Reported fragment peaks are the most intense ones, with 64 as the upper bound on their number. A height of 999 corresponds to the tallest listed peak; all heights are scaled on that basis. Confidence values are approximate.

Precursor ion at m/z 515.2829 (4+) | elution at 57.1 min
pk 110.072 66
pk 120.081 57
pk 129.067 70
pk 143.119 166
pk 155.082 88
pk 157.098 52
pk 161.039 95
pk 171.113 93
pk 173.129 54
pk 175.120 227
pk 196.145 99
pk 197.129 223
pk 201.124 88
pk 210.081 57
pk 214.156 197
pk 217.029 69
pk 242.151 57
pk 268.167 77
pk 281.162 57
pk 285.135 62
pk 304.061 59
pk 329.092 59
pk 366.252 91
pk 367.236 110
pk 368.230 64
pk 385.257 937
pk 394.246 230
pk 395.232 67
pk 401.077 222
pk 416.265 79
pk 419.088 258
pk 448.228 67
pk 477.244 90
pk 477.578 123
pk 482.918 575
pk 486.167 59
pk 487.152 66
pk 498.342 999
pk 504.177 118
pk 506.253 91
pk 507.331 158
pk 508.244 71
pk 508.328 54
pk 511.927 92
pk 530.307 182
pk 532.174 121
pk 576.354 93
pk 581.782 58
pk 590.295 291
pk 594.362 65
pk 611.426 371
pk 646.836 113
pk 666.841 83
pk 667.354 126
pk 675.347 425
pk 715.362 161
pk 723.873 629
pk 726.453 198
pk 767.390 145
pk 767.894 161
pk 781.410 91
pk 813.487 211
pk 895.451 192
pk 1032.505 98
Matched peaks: 175.120 y1 | 416.265 y3 | 530.307 y4 | 781.410 y6 | 895.451 y7 | 448.228 y7^2 | 1032.505 y8 | 590.295 y9^2 | 646.836 y10^2 | 675.347 y11^2 | 723.873 y12^2 | 482.918 y12^3 | 767.390 y13^2 | 511.927 y13^3 | 242.151 b2 | 508.244 y8-17^2 | 581.782 y9-17^2 | 715.362 y12-17^2 | 281.162 b3-18 | 394.246 b4-18 | 395.232 b4-17 | 507.331 b5-18 | 594.362 b6-18 | 214.156 a2 | 143.119 int IG-28 | 155.082 int PG | 171.113 int IG | 173.129 int LS-28 | 201.124 int LS | 268.167 int PGL | 285.135 int FH | 110.072 imm H | 120.081 imm F | 767.894 y13^2 M+1
Leading candidate: QIGLLSPGLFHNNHNLQR
Posterior probability: 99%
Close rivals: none in contention
Formula: C91H144N30O25; Monoisotopic mass: 2057.0919 Da; Precursor error: +5.1 ppm; Intensity explained: 50%; Source protein: Leucine-rich repeat-containing protein 15 (LRRC15, Q8TF66); Location: 232-249

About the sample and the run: The analysed material came from Homo sapiens. The peptide ions were fragmented by HCD.